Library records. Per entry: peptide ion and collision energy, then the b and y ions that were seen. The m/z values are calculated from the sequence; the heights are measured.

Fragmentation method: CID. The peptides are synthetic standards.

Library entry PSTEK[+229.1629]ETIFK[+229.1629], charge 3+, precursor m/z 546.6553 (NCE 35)
185.092 [2%] b2
286.140 [2%] b3
369.242 [6%] y4++
376.276 [25%] y1
386.724 [19%] b5++
415.182 [6%] b4
433.763 [13%] y5++
451.245 [42%] b6++
501.769 [30%] b7++
523.344 [100%] y2
558.311 [13%] b8++
612.392 [13%] y6++
631.845 [8%] b9++
636.428 [34%] y3
676.913 [11%] y7++
727.437 [19%] y8++
737.476 [21%] y4
770.953 [8%] y9++
772.440 [4%] b5
866.518 [6%] y5
901.483 [2%] b6

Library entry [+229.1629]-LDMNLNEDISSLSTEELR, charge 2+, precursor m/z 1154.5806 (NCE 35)
343.254 [6%] b1
417.246 [6%] y3
458.281 [46%] b2
546.288 [2%] y4
589.322 [13%] b3
647.336 [8%] y5
703.365 [34%] b4
734.368 [14%] y6
746.860 [1%] y13++
816.449 [24%] b5
847.452 [6%] y7
860.423 [1%] y15++
925.944 [1%] y16++
930.492 [17%] b6
934.484 [13%] y8
983.457 [2%] y17++
1021.516 [44%] y9
1059.534 [23%] b7
1134.600 [98%] y10
1174.561 [100%] b8
1249.627 [25%] y11
1287.645 [22%] b9
1374.677 [16%] b10
1378.670 [16%] y12
1461.709 [5%] b11
1492.713 [30%] y13
1574.793 [7%] b12
1605.797 [10%] y14
1661.825 [7%] b13
1719.840 [12%] y15
1762.873 [2%] b14
1850.880 [46%] y16
1891.916 [5%] b15
1965.907 [11%] y17

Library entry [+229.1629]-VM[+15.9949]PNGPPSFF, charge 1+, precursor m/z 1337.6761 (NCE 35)
476.274 [20%] b2
497.239 [2%] y4
594.292 [40%] y5
651.314 [18%] y6
687.370 [25%] b4
744.391 [37%] b5
765.357 [4%] y7
841.444 [8%] b6
862.409 [100%] y8
938.497 [3%] b7
1009.445 [29%] y9
1025.529 [21%] b8
1172.597 [99%] b9

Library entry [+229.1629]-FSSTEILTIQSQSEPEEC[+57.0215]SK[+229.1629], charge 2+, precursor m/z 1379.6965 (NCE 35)
463.308 [4%] y2
464.271 [2%] b2
551.303 [3%] b3
623.338 [12%] y3
652.350 [5%] b4
752.381 [11%] y4
781.393 [45%] b5
876.420 [2%] y13++
881.424 [2%] y5
894.477 [48%] b6
978.476 [100%] y6
989.504 [1%] y15++
1007.561 [51%] b7
1104.549 [1%] y17++
1107.519 [14%] y7
1108.609 [33%] b8
1191.581 [1%] y19++
1194.551 [35%] y8
1221.693 [11%] b9
1322.610 [9%] y9
1349.751 [21%] b10
1409.642 [35%] y10
1436.783 [6%] b11
1537.700 [33%] y11
1564.842 [6%] b12
1650.784 [20%] y12
1651.874 [19%] b13
1751.832 [30%] y13
1780.917 [26%] b14
1864.916 [18%] y14
1978.000 [6%] y15

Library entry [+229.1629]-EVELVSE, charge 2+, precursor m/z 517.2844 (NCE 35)
148.060 [2%] y1
235.092 [48%] y2
334.161 [5%] y3
447.245 [3%] y4
458.281 [1%] b2
576.288 [2%] y5
587.324 [3%] b3
700.408 [13%] b4
799.476 [100%] b5
886.508 [16%] b6

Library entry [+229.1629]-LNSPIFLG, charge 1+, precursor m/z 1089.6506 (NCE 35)
343.254 [15%] b1
457.297 [46%] b2
544.329 [100%] b3
546.329 [11%] y5
633.361 [1%] y6
641.382 [8%] b4
747.404 [2%] y7
754.466 [95%] b5
901.534 [92%] b6
1014.619 [34%] b7

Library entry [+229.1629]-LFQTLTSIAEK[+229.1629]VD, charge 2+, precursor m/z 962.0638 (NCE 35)
343.254 [2%] b1
490.323 [1%] b2
590.371 [11%] y3
618.381 [8%] b3
653.377 [1%] y10++
717.406 [4%] y11++
719.414 [25%] y4
790.451 [27%] y5
832.513 [7%] b5
846.011 [75%] b11++
895.545 [100%] b12++
903.535 [21%] y6
933.561 [74%] b6
990.567 [24%] y7
1020.593 [14%] b7
1091.615 [1%] y8
1133.677 [5%] b8
1204.699 [22%] y9
1305.746 [1%] y10
1333.756 [14%] b10
1580.873 [3%] y12

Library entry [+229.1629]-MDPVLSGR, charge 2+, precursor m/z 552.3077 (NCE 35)
175.119 [1%] y1
361.211 [3%] b1
432.257 [1%] y4
476.238 [95%] b2
531.325 [7%] y5
628.378 [100%] y6
672.359 [5%] b4
743.405 [3%] y7
785.443 [7%] b5
872.475 [2%] b6
929.496 [2%] b7

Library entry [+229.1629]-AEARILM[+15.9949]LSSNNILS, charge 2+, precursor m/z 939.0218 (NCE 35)
430.250 [6%] b2
657.388 [3%] b4
716.395 [6%] b11++
770.472 [3%] b5
773.416 [59%] b12++
829.958 [78%] b13++
883.556 [19%] b6
886.501 [100%] b14++
1030.592 [6%] b7
1143.676 [6%] b8
1230.708 [6%] b9
1447.794 [3%] y13

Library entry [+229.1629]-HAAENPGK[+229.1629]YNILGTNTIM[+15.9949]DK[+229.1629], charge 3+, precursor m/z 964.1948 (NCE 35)
367.229 [14%] b1
376.276 [36%] y1
438.266 [14%] b2
509.303 [7%] b3
632.364 [14%] b8++
638.338 [29%] y3
713.896 [14%] b9++
752.389 [36%] b5
770.917 [64%] b10++
827.459 [86%] b11++
849.442 [7%] b6
852.470 [7%] y5
884.001 [100%] b12++
912.512 [43%] b13++
1020.057 [21%] b15++
1021.571 [7%] y14++
1067.560 [14%] y7
1070.098 [21%] y15++
1070.581 [36%] b16++
1124.582 [29%] y8
1127.119 [43%] y16++
1191.641 [7%] y17++
1227.159 [29%] y18++
1237.666 [21%] y9
1258.154 [50%] b19++
1262.678 [29%] y19++
1263.721 [7%] b8